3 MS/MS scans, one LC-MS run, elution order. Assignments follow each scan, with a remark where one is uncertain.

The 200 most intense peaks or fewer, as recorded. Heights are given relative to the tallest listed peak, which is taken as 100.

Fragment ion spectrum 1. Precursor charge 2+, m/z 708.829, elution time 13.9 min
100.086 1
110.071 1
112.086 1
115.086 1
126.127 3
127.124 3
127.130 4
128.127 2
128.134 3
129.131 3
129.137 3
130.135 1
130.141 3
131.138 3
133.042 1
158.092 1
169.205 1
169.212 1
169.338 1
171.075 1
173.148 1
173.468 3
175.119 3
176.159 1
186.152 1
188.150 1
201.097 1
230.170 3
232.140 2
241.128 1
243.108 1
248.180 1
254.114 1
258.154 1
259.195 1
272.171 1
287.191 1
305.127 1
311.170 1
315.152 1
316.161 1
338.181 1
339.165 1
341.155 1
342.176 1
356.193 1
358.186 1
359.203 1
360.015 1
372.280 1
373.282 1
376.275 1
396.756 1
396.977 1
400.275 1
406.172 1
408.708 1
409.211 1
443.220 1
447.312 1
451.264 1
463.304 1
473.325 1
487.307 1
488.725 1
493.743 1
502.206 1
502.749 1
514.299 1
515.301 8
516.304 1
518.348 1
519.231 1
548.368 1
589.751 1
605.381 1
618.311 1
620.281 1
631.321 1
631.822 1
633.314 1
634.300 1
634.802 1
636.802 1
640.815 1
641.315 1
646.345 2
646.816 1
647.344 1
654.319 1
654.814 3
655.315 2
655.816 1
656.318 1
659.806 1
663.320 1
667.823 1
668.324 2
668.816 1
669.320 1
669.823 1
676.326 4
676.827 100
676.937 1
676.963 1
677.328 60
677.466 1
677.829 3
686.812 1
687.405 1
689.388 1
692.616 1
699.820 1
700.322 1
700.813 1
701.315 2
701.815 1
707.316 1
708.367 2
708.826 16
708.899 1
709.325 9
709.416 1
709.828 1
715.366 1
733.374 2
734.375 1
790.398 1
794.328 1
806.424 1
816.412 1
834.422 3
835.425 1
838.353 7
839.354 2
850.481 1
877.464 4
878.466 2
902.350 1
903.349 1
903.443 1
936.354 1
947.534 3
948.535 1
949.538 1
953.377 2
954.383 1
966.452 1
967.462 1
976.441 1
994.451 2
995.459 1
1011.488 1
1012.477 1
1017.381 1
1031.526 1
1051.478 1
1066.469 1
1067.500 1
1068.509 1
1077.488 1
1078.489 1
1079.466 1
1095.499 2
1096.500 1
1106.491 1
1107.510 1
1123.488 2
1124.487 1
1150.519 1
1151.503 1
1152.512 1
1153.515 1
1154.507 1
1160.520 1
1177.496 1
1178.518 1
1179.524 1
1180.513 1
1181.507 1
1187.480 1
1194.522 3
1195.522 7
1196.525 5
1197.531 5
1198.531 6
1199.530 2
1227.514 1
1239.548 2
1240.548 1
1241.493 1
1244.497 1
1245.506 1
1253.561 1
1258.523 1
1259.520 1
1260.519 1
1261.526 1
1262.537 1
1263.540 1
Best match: [TMT6plex]-GLDMSTC[Carbamidomethyl]TM[Oxidation]R (0.90)
Modifications: a TMT 6/10/11-plex tag on the N-terminus, carbamidomethylation on C7 and oxidation on M9 | Calculated mass: 1415.6410 Da | Intensity explained: 71%
Annotated peaks: 112.086 -> immonium R-NH3, 126.127 -> reporter, 127.124 -> reporter, 127.130 -> reporter, 128.127 -> reporter, 128.134 -> reporter, 129.131 -> reporter, 129.137 -> reporter, 130.135 -> reporter, 130.141 -> reporter, 131.138 -> reporter, 133.042 -> immonium C(cam), 158.092 -> y1-NH3, 175.119 -> y1, 230.170 -> whole tag, 258.154 -> y2-CH4SO, 259.195 -> a1, 287.191 -> b1, 305.127 -> y2-NH3, 359.203 -> y3-CH4SO, 372.280 -> a2, 373.282 -> a2 iso1, 400.275 -> b2, 406.172 -> y3-NH3, 487.307 -> a3, 515.301 -> b3, 516.304 -> b3 iso1, 519.231 -> y4-CH4SO, 620.281 -> y5-CH4SO, 646.345 -> b4, 647.344 -> b4 iso1, 676.827 -> precursor-CH4SO²⁺, 677.328 -> precursor-CH4SO²⁺ iso1, 677.829 -> precursor-CH4SO²⁺ iso2, 699.820 -> precursor-H2O²⁺, 700.322 -> precursor-H2O²⁺ iso1, 707.316 -> y6-CH4SO, 708.826 -> precursor²⁺, 709.325 -> precursor²⁺ iso1, 709.828 -> precursor²⁺ iso2, 715.366 -> b5-H2O, 733.374 -> b5, 734.375 -> b5 iso1, 806.424 -> a6, 816.412 -> b6-H2O, 834.422 -> b6, 835.425 -> b6 iso1, 838.353 -> y7-CH4SO, 839.354 -> y7-CH4SO iso1, 902.350 -> y7, 903.349 -> y7 iso1, 953.377 -> y8-CH4SO, 954.383 -> y8-CH4SO iso1, 966.452 -> a7, 967.462 -> a7 iso1, 976.441 -> b7-H2O, 994.451 -> b7, 995.459 -> b7 iso1, 1017.381 -> y8, 1066.469 -> y9-CH4SO, 1067.500 -> a8, 1068.509 -> a8 iso1, 1077.488 -> b8-H2O, 1078.489 -> b8-H2O iso1, 1095.499 -> b8, 1096.500 -> b8 iso1

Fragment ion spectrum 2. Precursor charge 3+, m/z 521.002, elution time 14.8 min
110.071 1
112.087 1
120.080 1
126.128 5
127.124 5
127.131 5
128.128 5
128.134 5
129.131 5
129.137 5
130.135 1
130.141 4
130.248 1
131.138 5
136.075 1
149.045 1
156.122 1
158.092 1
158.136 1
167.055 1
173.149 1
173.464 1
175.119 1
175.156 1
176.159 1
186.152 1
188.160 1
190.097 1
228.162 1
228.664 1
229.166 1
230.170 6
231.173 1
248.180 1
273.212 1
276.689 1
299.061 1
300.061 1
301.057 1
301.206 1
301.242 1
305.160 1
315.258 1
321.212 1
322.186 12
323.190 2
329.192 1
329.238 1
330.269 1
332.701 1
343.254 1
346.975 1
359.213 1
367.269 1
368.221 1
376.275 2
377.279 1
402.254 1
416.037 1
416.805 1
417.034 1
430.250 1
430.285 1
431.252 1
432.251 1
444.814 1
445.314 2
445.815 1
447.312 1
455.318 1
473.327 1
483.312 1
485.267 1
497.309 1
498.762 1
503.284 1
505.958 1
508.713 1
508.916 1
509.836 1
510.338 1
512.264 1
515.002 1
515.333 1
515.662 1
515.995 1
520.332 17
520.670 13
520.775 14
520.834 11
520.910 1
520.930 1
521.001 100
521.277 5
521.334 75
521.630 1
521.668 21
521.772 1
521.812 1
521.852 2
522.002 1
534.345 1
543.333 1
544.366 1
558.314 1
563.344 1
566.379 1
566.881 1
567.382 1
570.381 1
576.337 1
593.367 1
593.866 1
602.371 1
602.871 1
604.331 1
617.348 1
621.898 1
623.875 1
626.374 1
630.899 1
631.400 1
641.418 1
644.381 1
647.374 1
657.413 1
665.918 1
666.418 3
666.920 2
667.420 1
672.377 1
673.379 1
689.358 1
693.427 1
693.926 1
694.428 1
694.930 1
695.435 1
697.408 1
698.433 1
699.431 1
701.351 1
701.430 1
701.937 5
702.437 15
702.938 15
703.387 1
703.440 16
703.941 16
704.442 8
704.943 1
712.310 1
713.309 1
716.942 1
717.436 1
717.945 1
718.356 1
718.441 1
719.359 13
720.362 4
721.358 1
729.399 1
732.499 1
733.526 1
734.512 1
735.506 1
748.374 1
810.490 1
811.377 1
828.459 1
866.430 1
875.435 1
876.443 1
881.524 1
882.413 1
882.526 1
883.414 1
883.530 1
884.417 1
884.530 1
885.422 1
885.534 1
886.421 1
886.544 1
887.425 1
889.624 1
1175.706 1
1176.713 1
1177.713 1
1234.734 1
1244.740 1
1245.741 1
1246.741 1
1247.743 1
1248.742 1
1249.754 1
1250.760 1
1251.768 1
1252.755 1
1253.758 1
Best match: [TMT6plex]-AELEGVK[TMT6plex]K[TMT6plex] (0.45) or [TMT6plex]-AEIEGVK[TMT6plex]K[TMT6plex] (0.45)
Leucine and isoleucine cannot be told apart here.
Annotated peaks for the first candidate: 126.128 -> reporter, 127.124 -> reporter, 127.131 -> reporter, 128.128 -> reporter, 128.134 -> reporter, 129.131 -> reporter, 129.137 -> reporter, 130.135 -> reporter, 130.141 -> reporter, 131.138 -> reporter, 230.170 -> whole tag, 231.173 -> whole tag iso1, 273.212 -> a1, 301.206 -> b1, 367.269 -> y2²⁺, 376.275 -> y1, 377.279 -> y1 iso1, 402.254 -> a2, 416.805 -> y3²⁺, 430.250 -> b2, 431.252 -> b2 iso1, 445.314 -> y4²⁺, 445.815 -> y4²⁺ iso1, 509.836 -> y5²⁺, 510.338 -> y5²⁺ iso1, 515.002 -> precursor-H2O³⁺, 515.333 -> precursor-NH3³⁺, 521.001 -> precursor³⁺, 521.334 -> precursor³⁺ iso1, 521.668 -> precursor³⁺ iso2, 543.333 -> b3, 566.379 -> y6²⁺, 566.881 -> y6²⁺ iso1, 567.382 -> y6²⁺ iso2, 593.367 -> b7²⁺, 593.866 -> b7²⁺ iso1, 621.898 -> y7-H2O²⁺, 630.899 -> y7²⁺, 631.400 -> y7²⁺ iso1, 644.381 -> a4, 672.377 -> b4, 673.379 -> b4 iso1, 729.399 -> b5, 733.526 -> y2, 828.459 -> b6, 889.624 -> y4

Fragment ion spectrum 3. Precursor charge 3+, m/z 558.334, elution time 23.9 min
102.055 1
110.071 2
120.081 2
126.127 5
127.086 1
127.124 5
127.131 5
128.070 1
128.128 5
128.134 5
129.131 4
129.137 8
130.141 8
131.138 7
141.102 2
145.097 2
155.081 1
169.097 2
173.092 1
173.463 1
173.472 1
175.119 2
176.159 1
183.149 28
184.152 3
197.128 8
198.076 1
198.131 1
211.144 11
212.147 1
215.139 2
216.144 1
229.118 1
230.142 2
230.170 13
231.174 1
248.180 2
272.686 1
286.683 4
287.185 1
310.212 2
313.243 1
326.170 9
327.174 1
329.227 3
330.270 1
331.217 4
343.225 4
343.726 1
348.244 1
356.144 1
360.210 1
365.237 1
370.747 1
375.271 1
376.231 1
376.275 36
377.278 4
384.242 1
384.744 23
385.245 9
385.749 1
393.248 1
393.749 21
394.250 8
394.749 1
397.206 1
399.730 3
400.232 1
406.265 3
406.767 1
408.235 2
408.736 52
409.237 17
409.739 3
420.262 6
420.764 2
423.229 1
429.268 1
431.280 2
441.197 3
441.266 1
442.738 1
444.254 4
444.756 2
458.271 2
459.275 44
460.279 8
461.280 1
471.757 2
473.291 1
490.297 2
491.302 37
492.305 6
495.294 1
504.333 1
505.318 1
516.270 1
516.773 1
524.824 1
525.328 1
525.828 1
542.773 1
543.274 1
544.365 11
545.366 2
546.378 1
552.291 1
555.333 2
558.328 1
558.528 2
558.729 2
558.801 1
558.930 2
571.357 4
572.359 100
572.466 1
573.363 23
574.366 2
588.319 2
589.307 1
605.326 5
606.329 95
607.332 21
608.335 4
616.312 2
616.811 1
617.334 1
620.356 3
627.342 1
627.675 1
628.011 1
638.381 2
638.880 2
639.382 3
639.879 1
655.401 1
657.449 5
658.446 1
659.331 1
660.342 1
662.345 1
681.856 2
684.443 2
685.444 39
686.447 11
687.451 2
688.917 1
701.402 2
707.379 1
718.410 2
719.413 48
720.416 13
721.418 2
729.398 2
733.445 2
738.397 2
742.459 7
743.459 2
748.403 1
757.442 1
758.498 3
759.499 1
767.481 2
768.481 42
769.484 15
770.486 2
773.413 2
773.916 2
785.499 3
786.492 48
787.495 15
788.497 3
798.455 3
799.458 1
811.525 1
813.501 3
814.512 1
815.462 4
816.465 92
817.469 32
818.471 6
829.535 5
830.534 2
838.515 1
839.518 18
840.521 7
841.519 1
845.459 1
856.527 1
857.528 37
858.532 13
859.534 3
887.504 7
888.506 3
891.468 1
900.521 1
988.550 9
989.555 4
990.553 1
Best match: [TMT6plex]-TQLITAPLDDK[TMT6plex] (0.99)
Modifications: a TMT 6/10/11-plex tag on the N-terminus and a TMT 6/10/11-plex tag on K11 | Calculated mass: 1671.9813 Da | Intensity explained: 83%
Annotated peaks: 126.127 -> reporter, 127.124 -> reporter, 127.131 -> reporter, 128.128 -> reporter, 128.134 -> reporter, 129.131 -> reporter, 129.137 -> reporter, 130.141 -> reporter, 131.138 -> reporter, 141.102 -> int. AP-CO, 145.097 -> int. TA-CO, 155.081 -> int. TA-H2O, 169.097 -> int. AP, 173.092 -> int. TA, 183.149 -> int. PL-CO, 184.152 -> int. PL-CO iso1, 197.128 -> int. IT-H2O, 198.131 -> int. IT-H2O iso1, 211.144 -> int. PL, 212.147 -> int. PL iso1, 215.139 -> int. IT, 229.118 -> int. LD, 230.170 -> whole tag, 231.174 -> whole tag iso1, 326.170 -> int. PLD, 327.174 -> int. PLD iso1, 331.217 -> b1, 360.210 -> y4²⁺, 376.275 -> y1, 377.278 -> y1 iso1, 397.206 -> int. APLD, 399.730 -> y5-H2O²⁺, 400.232 -> y5-H2O²⁺ iso1, 408.736 -> y5²⁺, 409.237 -> y5²⁺ iso1, 409.739 -> y5²⁺ iso2, 431.280 -> a2, 441.197 -> int. PLDD, 441.266 -> b2-H2O, 444.254 -> y6²⁺, 444.756 -> y6²⁺ iso1, 459.275 -> b2, 460.279 -> b2 iso1, 461.280 -> b2 iso2, 473.291 -> y2-H2O, 491.302 -> y2, 492.305 -> y2 iso1, 544.365 -> a3, 545.366 -> a3 iso1, 555.333 -> b3-NH3, 572.359 -> b3, 573.363 -> b3 iso1, 574.366 -> b3 iso2, 588.319 -> y3-H2O, 589.307 -> y3-NH3, 606.329 -> y3, 607.332 -> y3 iso1, 608.335 -> y3 iso2, 657.449 -> a4, 685.444 -> b4, 686.447 -> b4 iso1, 687.451 -> b4 iso2, 701.402 -> y4-H2O, 719.413 -> y4, 720.416 -> y4 iso1, 721.418 -> y4 iso2, 758.498 -> a5, 759.499 -> a5 iso1, 768.481 -> b5-H2O, 769.484 -> b5-H2O iso1, 770.486 -> b5-H2O iso2, 786.492 -> b5, 787.495 -> b5 iso1, 788.497 -> b5 iso2, 798.455 -> y5-H2O, 799.458 -> y5-H2O iso1, 816.465 -> y5, 817.469 -> y5 iso1, 818.471 -> y5 iso2, 829.535 -> a6, 830.534 -> a6 iso1, 839.518 -> b6-H2O, 840.521 -> b6-H2O iso1, 841.519 -> b6-H2O iso2, 857.528 -> b6, 858.532 -> b6 iso1, 859.534 -> b6 iso2, 887.504 -> y6, 888.506 -> y6 iso1, 988.550 -> y7, 989.555 -> y7 iso1, 990.553 -> y7 iso2

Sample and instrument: The sample material stems from Thermochaetoides thermophila. Recorded for this sample: strain: CGMCC 3.17990; material: mycelium; medium: CCM medium; time: 3 days growth; temperature: 30, 50 and 55 °C mixed in one TMT set; fraction: 3. The sample was digested using trypsin. Instrument used: Q Exactive Plus. Fragmentation used: HCD.